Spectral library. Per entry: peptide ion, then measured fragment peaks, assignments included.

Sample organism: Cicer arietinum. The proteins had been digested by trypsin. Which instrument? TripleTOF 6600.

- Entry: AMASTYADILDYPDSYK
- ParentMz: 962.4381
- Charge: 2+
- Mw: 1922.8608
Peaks
* 136.07=43 imm(Y)
* 212.11=29
* 226.11=43
* 231.11=29
* 272.06=14
* 272.10=14
* 274.12=29 b3
* 300.11=14
* 310.18=29 y2
* 335.10=14
* 345.18=29
* 348.12=29
* 361.16=43 b4
* 362.15=29
* 409.16=29
* 445.17=29
* 454.18=57
* 505.26=29
* 541.33=86
* 560.24=29
* 609.29=71 y5
* 625.32=29
* 642.33=100
* 643.35=77
* 772.36=44 y6
* 772.42=19
* 785.43=29
* 819.79=29
* 885.48=43
* 887.36=44 y7
* 888.40=29
* 893.43=43
* 1000.45=29 y8
* 1005.58=43
* 1016.54=43
* 1069.56=29
* 1265.64=29
* 1299.60=29 y11
* 1300.62=29
* 1462.66=29 y12
ID confidence: 0.99